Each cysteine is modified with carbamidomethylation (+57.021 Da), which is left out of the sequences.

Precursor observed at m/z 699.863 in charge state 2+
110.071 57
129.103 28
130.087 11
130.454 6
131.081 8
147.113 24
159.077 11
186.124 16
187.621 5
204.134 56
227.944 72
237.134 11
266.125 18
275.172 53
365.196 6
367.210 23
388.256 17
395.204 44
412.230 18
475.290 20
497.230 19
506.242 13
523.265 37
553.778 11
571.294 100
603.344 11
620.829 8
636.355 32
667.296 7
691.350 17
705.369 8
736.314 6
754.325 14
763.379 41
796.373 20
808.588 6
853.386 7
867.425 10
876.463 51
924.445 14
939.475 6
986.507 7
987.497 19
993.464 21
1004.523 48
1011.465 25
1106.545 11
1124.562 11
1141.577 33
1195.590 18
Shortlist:
* SAVHQLCQSLAGK [99%]
Formula: C58H99N19O19S
Calculated mass: 1397.7085 Da
Explained intensity: 85%
Assignments: {"110.07": "immonium H", "129.10": "y1-H2O", "130.09": "y1-NH3", "131.08": "a2", "147.11": "y1", "159.08": "b2", "186.12": "y2-H2O", "204.13": "y2", "237.13": "int VH", "266.13": "int HQ", "275.17": "y3", "365.20": "int VHQ", "367.21": "a4", "388.26": "y4", "395.20": "b4", "475.29": "y5", "497.23": "b9-H2O^2", "506.24": "b9^2", "523.27": "b5", "553.78": "b10-H2O^2", "571.29": "y10^2", "603.34": "y6", "620.83": "y11^2", "636.36": "b6", "691.35": "precursor-NH3^2", "763.38": "y7", "796.37": "b7", "876.46": "y8", "924.45": "b8", "986.51": "y9-H2O", "987.50": "y9-NH3", "993.46": "b9-H2O", "1004.52": "y9", "1011.47": "b9", "1106.55": "b10-H2O", "1124.56": "b10", "1141.58": "y10", "1195.59": "b11"}

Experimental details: Species in the dataset: Mus musculus and Heterocephalus glaber. Recorded for this sample: extract: in-gel tryptic digest. The protein sample was treated with trypsin for digestion. Run on Orbitrap Exploris 480, fragmented with HCD.